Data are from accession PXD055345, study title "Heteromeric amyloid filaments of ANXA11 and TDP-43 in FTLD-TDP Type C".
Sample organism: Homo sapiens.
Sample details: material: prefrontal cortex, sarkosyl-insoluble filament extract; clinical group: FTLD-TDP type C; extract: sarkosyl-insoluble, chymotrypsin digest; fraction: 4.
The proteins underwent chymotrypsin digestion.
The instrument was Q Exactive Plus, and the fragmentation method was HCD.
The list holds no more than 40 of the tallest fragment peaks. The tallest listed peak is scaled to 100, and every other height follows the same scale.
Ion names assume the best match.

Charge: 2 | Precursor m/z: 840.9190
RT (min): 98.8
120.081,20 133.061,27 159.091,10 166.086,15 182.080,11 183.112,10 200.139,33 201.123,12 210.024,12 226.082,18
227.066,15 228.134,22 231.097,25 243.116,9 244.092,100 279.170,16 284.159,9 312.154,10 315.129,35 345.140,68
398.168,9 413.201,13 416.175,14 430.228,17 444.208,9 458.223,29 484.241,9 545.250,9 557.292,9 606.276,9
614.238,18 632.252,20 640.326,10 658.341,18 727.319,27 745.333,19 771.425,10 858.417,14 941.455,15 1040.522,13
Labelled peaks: {"166.086": "y1 +F", "279.170": "y2 +I", "244.092": "b2 +DQ", "315.129": "b3 +A", "416.175": "b4 +T", "632.252": "b6 +DT", "745.333": "b7 +I", "858.417": "b8 +L", "606.276": "y5-NH3", "226.082": "b2-H2O", "227.066": "b2-NH3", "398.168": "b4-H2O", "614.238": "b6-H2O", "727.319": "b7-H2O", "941.455": "b9-H2O", "1040.522": "b10-H2O", "183.112": "internal TV-H2O", "200.139": "internal NI-CO", "201.123": "internal TV", "228.134": "internal NI", "231.097": "internal TE", "345.140": "internal TEN", "444.208": "internal VTEN", "458.223": "internal TENI", "120.081": "imm(F)"}
Best hit: DQATDTILTVTENIF, 99%
PTMs: none | Chemical formula: C73H117N17O28 | Monoisotopic mass: 1679.8254 Da | Precursor mass error: -1.2 ppm | Intensity explained: 76% | Species: Homo sapiens | Order taken from the database: D1-Q2, D5-T6, T9-N13